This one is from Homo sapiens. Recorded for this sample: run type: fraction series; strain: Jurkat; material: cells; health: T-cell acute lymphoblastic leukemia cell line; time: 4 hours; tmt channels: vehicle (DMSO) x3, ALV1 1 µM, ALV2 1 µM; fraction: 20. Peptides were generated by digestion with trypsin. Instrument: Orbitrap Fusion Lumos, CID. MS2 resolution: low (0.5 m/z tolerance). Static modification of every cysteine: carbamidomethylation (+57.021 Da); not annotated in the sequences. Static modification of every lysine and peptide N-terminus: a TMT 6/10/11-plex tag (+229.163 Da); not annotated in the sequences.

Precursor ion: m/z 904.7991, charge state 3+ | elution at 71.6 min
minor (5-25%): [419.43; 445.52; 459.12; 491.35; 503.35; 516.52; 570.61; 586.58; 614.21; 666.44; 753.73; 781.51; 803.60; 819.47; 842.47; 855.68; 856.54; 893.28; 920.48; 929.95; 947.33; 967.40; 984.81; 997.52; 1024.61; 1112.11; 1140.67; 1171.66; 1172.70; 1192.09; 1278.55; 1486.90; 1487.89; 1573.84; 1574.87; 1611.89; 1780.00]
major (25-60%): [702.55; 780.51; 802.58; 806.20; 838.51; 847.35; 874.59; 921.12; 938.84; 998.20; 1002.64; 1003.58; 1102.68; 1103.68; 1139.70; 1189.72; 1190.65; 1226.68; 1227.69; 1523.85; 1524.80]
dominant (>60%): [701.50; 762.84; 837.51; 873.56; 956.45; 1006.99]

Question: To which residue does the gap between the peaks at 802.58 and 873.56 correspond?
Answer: A difference of 70.98 is observed; it matches alanine (A), residue mass 71.04.

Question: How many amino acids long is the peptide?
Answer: The peptide is 24 residues long.

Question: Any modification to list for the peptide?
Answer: No modification to report.

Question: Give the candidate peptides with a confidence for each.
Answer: TATYNGPPASPSLSHEATPLSQTR
Probability correct: 99%

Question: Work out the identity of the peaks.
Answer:
m/z 419.43: b6^2+
m/z 491.35: y4
m/z 503.35: b3
m/z 516.52: b8^2+
m/z 570.61: y10^2+
m/z 666.44: b4
m/z 701.50: y6
m/z 702.55: y6 13C
m/z 753.73: y14-18^2+
m/z 762.84: y14^2+
m/z 780.51: b5
m/z 781.51: b5 13C
m/z 802.58: y7
m/z 803.60: y7 13C
m/z 806.20: y15^2+
m/z 819.47: b6-18
m/z 837.51: b6
m/z 838.51: b6 13C
m/z 873.56: y8
m/z 874.59: y8 13C
m/z 920.48: b16^2+
m/z 938.84: y18^2+
m/z 956.45: b17^2+
m/z 967.40: y19^2+
m/z 997.52: b18-18^2+
m/z 1002.64: y9
m/z 1003.58: y9 13C
m/z 1006.99: b18^2+
m/z 1102.68: b9
m/z 1103.68: b9 13C
m/z 1139.70: y10
m/z 1140.67: y10 13C
m/z 1171.66: b10-18
m/z 1172.70: b10-17
m/z 1189.72: b10
m/z 1190.65: b10 13C
m/z 1192.09: y23^2+
m/z 1226.68: y11
m/z 1227.69: y11 13C
m/z 1486.90: b13
m/z 1487.89: b13 13C
m/z 1523.85: y14
m/z 1573.84: b14

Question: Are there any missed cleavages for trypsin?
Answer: No, none.

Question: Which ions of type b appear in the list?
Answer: b3, b4, b5, b6, b8, b9, b10, b13, b14, b16, b17 and b18.

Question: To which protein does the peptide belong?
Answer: MAP/microtubule affinity-regulating kinase 3 (MARK3, P27448), residues 574 to 597.